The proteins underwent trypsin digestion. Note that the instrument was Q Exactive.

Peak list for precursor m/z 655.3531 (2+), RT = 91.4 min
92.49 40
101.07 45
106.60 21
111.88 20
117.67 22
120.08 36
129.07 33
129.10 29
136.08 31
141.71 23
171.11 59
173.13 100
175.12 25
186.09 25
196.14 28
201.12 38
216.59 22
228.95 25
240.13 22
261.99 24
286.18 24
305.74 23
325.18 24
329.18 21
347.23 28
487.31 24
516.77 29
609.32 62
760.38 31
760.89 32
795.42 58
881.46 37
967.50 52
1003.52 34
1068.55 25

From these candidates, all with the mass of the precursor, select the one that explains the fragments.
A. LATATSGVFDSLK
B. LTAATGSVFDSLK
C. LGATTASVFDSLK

Answer C: LGATTASVFDSLK.

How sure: 0.99
Fragment assignments: 120.08 Imm-F, 129.10 y1-H2O, 171.11 b2, 325.18 b4-H2O, 347.23 y3, 609.32 y5, 795.42 y7, 967.50 y9, 1068.55 y10